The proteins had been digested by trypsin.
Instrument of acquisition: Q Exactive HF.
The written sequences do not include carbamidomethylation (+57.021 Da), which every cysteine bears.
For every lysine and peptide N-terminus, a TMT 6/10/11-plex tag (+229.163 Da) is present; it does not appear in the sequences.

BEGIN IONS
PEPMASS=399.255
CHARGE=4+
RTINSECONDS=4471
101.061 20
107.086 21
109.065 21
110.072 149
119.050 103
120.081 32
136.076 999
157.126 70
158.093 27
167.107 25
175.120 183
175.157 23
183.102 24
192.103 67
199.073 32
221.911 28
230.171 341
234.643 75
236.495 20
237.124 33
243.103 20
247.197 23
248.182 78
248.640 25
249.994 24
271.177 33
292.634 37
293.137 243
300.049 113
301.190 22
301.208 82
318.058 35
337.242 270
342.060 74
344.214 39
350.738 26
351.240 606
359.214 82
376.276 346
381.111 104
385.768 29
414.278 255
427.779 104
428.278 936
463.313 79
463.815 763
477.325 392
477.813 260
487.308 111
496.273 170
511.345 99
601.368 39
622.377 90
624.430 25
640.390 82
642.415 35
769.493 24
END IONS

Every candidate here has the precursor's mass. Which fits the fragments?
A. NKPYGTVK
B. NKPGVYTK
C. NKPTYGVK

NKPGVYTK, labeled B. Per candidate, the matched b and y ions number 3 for A, 7 for B and 3 for C.

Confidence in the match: confident
Interpreted peaks: Y immonium = 136.076, intact tag = 230.171, b1 = 344.214, b2^2 = 351.240, y1 = 376.276, b4^2 = 428.278, y2 = 477.325, b5^2 = 477.813, y3-H2O = 622.377, y3 = 640.390